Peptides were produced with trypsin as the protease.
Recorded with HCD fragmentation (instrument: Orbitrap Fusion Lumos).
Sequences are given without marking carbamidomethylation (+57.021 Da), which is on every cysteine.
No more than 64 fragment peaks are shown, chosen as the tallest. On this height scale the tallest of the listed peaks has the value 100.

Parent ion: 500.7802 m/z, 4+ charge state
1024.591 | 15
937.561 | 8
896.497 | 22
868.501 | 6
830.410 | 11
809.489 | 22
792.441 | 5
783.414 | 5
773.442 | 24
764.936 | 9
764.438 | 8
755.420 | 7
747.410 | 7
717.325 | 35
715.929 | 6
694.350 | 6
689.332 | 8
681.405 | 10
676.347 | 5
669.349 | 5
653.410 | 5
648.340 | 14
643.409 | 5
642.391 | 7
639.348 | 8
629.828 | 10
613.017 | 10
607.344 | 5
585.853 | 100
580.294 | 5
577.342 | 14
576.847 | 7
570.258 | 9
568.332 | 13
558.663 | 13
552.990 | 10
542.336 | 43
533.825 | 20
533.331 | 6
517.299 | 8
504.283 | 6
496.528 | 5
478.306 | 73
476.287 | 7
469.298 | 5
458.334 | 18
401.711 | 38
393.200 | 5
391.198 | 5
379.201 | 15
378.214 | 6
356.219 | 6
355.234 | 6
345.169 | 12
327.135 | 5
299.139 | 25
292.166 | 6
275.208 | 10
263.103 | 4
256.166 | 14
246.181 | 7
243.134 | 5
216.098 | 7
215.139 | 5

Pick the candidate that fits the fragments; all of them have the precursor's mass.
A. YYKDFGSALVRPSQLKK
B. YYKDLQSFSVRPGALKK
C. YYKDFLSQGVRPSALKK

Which one? C, YYKDFLSQGVRPSALKK. Ion types: b and y; matched: 10 for A, 9 for B and 14 for C.

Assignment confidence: confident
Explained peaks: 216.098 [int. SQ], 263.103 [int. DF], 275.208 [y2], 292.166 [int. YK], 299.139 [a2], 327.135 [b2], 391.198 [int. KDF], 469.298 [y9-18(2+)], 478.306 [y9(2+)], 496.528 [prec-17(4+)], 504.283 [int. KDFL], 533.331 [y10-18(2+)], 533.825 [y10-17(2+)], 542.336 [y10(2+)], 558.663 [y15(3+)], 570.258 [b4], 576.847 [y11-18(2+)], 577.342 [y11-17(2+)], 585.853 [y11(2+)], 613.017 [y16(3+)], 642.391 [y12(2+)], 643.409 [y6], 689.332 [a5], 715.929 [y13(2+)], 717.325 [b5], 764.438 [y14-18(2+)], 764.936 [y14-17(2+)], 773.442 [y14(2+)], 830.410 [b6]
Apparently also in the isolation window: KNHVYLVMGAIEK, charge 3, m/z 501.28; its peaks: 517.299 [y5], 648.340 [y6], 747.410 [y7], 755.420 [b6]